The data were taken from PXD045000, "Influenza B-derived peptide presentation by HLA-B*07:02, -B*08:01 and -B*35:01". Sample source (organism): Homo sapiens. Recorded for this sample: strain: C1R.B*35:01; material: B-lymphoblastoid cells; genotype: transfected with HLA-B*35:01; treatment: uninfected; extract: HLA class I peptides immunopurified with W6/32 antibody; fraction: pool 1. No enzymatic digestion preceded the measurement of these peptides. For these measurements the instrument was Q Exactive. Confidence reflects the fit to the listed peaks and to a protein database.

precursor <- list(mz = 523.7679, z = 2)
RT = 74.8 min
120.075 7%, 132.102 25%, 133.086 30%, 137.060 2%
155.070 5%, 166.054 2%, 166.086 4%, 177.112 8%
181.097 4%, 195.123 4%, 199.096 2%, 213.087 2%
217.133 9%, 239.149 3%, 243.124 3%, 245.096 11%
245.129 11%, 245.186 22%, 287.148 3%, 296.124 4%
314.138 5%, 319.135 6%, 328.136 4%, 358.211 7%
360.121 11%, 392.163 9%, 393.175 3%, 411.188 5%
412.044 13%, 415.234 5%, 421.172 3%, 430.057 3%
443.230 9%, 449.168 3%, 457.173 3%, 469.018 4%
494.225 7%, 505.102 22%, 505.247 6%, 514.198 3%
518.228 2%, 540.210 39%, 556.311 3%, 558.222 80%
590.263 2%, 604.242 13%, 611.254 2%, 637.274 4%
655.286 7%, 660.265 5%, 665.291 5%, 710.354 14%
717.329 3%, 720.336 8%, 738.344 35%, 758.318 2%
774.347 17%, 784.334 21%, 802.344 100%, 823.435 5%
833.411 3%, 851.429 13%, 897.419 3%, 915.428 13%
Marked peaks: 132.102 y1+ +L, 245.186 y2+ +L, 245.096 b2+ +M(ox)P, 360.121 b3+ +D, 457.173 b4+ +P, 558.222 b5+ +T, 802.344 b7+ +PF, 915.428 b8+ +L, 181.097 b2-CH4SO+, 296.124 b3-CH4SO+, 393.175 b4-CH4SO+, 494.225 b5-CH4SO+, 540.210 b5-H2O+, 738.344 b7-CH4SO+, 784.334 b7-H2O+, 851.429 b8-CH4SO+, 897.419 b8-H2O+, 774.347 a7+, 213.087 int PD, 217.133 int PF-CO, 245.129 int PF, 358.211 int PFL, 411.188 int PDPT, 443.230 int PTPF, 556.311 int PTPFL
Top hit: M(ox)PDPTPFLL
Conf.: 98%
PTMs: oxidation on M1; Explained intensity: 66%; Cleavages seen: 6 of 8; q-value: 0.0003; Protein: Coiled-coil domain-containing protein 92 (CCDC92, Q53HC0); Precursor neutral mass: 1045.521 Da; Stretches of unproven order: M1-P2, P6-F7